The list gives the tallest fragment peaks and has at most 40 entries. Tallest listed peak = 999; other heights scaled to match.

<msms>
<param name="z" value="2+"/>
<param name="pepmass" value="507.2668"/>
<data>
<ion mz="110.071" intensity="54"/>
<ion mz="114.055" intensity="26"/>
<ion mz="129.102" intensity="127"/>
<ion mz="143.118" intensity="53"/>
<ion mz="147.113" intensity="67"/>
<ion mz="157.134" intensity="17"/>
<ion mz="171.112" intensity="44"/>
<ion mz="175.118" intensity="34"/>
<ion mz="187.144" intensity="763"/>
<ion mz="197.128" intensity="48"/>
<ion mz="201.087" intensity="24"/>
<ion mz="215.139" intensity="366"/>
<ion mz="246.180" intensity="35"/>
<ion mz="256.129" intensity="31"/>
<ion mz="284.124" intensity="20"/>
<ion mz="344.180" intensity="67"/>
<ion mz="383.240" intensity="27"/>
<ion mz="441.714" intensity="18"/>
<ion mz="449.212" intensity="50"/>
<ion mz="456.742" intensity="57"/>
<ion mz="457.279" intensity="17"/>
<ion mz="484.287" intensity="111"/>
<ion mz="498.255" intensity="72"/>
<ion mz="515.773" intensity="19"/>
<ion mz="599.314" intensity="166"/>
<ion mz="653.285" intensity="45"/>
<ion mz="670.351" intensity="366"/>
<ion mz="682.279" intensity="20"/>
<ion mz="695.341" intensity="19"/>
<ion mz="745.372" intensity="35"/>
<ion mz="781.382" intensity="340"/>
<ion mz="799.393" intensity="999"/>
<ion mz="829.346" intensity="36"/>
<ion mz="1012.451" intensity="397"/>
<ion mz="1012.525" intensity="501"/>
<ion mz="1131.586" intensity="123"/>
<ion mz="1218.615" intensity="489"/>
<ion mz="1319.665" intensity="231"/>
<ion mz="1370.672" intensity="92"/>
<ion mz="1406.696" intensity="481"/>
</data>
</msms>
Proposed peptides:
  TLEAN(deam)THVK 99%
Modifications: deamidation on N5; Molecular formula: C43H72N12O16; Precursor error: +0.1 ppm; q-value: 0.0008; Protein match: Tropomodulin-3 (Tmod3, Q9JHJ0); Species: Mus musculus; Observed mass: 1012.519 Da; Order not shown by the fragments: none
Fragment ions: 110.071 [Imm-H]; 129.102 [y1-H2O]; 147.113 [y1]; 187.144 [a2]; 197.128 [b2-H2O]; 201.087 [internal EA]; 215.139 [b2]; 246.180 [y2]; 344.180 [b3]; 383.240 [y3]; 456.742 [y8²⁺]; 484.287 [y4]; 599.314 [y5]; 670.351 [y6]; 781.382 [y7-H2O]; 799.393 [y7]

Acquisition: The sample comes from Mus musculus. Short-term expanded CD4+ T cells were lysed in n-dodecyl-β-maltoside buffer. Affinity purification was on Strep-Tactin beads with D-biotin elution, then tryptic digestion. Analysis was on an Orbitrap Fusion Lumos using DDA HCD for the spectral library and SWATH-MS for quantification. Sample details: material: CD4+ effector T cells; extract: Strep-Tactin affinity purification of PD-1 complexes. Cleaved with trypsin. Mass spectrometer: Orbitrap Fusion Lumos. Peaks come from MaxQuant's processed lists, in which most multiply charged fragments are given as 1+.